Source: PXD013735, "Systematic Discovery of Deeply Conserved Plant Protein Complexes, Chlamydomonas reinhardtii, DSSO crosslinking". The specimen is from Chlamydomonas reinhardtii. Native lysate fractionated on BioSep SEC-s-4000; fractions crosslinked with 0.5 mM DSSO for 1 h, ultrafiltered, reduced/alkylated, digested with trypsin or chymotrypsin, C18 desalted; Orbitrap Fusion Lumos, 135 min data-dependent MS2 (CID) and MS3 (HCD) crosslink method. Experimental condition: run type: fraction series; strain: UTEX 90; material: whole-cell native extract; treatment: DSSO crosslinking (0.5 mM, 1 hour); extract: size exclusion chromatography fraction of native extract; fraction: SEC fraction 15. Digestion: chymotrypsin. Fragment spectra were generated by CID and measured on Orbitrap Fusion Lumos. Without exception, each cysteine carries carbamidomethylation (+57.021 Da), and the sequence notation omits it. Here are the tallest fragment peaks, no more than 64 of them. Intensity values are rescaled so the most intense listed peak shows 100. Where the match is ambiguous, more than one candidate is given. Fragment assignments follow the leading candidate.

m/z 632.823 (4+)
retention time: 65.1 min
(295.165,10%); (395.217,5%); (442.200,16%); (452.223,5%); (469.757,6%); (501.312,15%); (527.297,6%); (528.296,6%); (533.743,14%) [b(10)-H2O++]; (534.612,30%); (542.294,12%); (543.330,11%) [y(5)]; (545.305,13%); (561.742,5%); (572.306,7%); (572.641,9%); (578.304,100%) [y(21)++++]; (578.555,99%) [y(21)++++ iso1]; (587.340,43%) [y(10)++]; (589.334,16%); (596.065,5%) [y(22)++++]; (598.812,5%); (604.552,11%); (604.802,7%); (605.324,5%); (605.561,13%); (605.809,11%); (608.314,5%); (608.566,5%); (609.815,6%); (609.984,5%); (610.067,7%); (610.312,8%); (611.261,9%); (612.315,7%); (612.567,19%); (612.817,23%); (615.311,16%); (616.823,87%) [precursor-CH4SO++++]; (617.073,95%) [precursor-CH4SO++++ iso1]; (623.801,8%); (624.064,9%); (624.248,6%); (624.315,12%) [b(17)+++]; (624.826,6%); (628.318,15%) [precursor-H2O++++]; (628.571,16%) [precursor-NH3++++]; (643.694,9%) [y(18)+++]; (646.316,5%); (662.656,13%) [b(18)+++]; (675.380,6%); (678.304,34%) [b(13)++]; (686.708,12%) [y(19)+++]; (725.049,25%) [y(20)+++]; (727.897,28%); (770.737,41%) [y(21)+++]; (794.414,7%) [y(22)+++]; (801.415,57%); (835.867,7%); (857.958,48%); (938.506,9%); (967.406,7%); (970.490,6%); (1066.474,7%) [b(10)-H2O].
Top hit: M(+15.99)AHDESGALRVGDFVRLDGTRPL
Estimated confidence: 90%
Modifications: oxidation on M1
Formula: C107H174N34O35S
Protein: Small ribosomal subunit protein uS17c (CHLRE_02g118950v5, A8JGS2)
Species: Chlamydomonas reinhardtii
Order taken from the database: S6-D13, F14-L17, G19-L23